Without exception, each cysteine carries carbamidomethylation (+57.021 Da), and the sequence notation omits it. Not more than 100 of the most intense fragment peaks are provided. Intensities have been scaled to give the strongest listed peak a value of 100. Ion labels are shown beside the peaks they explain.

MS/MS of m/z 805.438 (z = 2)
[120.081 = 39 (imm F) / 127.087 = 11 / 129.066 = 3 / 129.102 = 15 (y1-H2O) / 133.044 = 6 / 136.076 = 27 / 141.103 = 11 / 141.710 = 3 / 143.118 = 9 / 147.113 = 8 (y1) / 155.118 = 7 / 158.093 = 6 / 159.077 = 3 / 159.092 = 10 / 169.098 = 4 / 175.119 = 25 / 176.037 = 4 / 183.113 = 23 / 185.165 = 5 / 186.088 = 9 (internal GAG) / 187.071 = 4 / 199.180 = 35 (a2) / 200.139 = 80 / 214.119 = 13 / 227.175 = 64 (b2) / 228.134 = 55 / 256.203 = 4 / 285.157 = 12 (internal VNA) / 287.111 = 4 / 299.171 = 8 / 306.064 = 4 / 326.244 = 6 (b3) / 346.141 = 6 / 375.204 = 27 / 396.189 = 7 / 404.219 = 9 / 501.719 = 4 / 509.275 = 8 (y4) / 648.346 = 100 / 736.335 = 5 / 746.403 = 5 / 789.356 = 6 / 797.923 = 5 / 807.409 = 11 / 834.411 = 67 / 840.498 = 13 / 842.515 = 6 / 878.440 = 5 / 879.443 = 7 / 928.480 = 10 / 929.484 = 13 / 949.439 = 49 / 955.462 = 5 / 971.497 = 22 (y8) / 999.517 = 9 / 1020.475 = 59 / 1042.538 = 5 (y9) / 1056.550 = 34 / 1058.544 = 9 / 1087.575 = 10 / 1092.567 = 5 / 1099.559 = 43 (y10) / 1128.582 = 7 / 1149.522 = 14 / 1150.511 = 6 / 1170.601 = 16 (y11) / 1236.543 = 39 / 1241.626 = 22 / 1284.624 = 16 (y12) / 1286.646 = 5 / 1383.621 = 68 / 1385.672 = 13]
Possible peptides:
1. LLVNAGAGSFK(+43.01)SQFK, 90%
Chemical formula: C73H116N20O21
Share of listed intensity explained: 23%
Bonds covered: 8 of 14
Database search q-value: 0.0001
Species: Pseudomonas aeruginosa

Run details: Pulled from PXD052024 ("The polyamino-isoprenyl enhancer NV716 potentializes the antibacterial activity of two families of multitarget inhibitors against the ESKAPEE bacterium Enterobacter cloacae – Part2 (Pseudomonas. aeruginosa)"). The origin of the sample is Pseudomonas aeruginosa BWHPSA046. The sample: strain: PAO1; material: total cell lysate; extract: streptavidin enrichment of desthiobiotin-clicked proteins. The digestion used trypsin. Spectra from Q Exactive Plus. Fragment m/z values are singly charged equivalents where a charge could be assigned, and as recorded otherwise.